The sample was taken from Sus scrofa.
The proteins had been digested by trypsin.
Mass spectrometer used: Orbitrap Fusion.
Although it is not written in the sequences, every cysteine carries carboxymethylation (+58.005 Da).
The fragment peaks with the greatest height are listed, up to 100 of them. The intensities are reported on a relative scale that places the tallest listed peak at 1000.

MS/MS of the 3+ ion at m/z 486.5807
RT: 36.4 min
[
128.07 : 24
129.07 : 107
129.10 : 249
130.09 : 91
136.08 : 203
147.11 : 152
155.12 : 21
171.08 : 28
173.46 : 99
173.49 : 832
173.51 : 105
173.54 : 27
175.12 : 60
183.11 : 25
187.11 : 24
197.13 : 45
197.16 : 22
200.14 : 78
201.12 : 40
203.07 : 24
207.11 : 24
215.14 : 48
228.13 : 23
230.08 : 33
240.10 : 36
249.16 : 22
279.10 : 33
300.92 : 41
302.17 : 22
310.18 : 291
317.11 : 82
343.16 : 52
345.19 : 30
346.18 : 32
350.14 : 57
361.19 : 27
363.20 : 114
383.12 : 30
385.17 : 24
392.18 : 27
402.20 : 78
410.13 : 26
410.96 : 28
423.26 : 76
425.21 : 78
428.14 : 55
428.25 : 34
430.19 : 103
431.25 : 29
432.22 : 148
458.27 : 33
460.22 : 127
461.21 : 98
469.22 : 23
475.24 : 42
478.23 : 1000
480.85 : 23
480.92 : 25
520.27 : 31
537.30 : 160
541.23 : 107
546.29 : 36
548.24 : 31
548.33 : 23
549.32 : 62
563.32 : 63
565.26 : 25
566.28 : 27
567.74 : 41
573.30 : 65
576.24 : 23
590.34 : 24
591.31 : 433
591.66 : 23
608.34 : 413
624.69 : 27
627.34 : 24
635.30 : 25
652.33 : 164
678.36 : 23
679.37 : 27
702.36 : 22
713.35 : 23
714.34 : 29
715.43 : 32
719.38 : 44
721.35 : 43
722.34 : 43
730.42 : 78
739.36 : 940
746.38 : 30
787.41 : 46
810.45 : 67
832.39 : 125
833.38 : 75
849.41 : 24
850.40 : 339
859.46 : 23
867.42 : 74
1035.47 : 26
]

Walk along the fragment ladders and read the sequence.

The precursor, m/z 486.5807 with charge state 3+, has neutral mass 1456.720 Da.

From a start of water plus a proton (19.018), the y ions read from the C-terminal end:
y1 147.11: +128.09 = K
y2 310.18: +163.07 = Y
y3 423.26: +113.08 = L/I
y4 537.30: +114.04 = N
y5 652.33: +115.03 = D
y6 739.36: +87.03 = S
y7 867.42: +128.06 = Q
Step from the final y ion to the whole peptide (MH+): 590.31 = a stretch that the mass alone does not identify

b ladder (N-terminus first), start = proton (1.007):
b2 200.14: +199.13 = maybe A + K; order not shown
b3 363.20: +163.06 = Y
b4 478.23: +115.03 = D
b5 591.31: +113.08 = L/I
b6 719.38: +128.07 = Q
b 1035.47: +316.09 = a stretch that the mass alone does not identify
Mass difference, last b ion to MH+ minus H2O: 404.25 = a stretch that the mass alone does not identify

Result: [199.13]YDLQSDNLYK, incomplete where a mass is shown. Each L may be isoleucine.

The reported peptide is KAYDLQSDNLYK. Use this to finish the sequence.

199.13 = KA (calculated 199.132)
The peptide's calculated mass is 1456.720 Da.

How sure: confident
Peak annotations:
- 129.10: y1-H2O
- 130.09: y1-NH3
- 136.08: imm(Y)
- 147.11: y1
- 183.11: b2-NH3
- 200.14: b2
- 203.07: int(SD)
- 228.13: int(NL)
- 230.08: int(DN)
- 279.10: int(YD)
- 310.18: y2
- 317.11: int(SDN)
- 343.16: int(DNL)
- 345.19: b3-H2O
- 346.18: b3-NH3
- 350.14: int(AYD)
- 363.20: b3
- 392.18: int(YDL)
- 423.26: y3
- 425.21: y7-H2O(2+)
- 430.19: int(SDNL)
- 460.22: b4-H2O
- 461.21: b4-NH3
- 478.23: b4
- 537.30: y4
- 563.32: a5
- 573.30: b5-H2O
- 591.31: b5
- 635.30: y5-NH3
- 652.33: y5
- 719.38: b6
- 721.35: y6-H2O
- 722.34: y6-NH3
- 739.36: y6
- 849.41: y7-H2O
- 850.40: y7-NH3
- 867.42: y7
- 1035.47: b9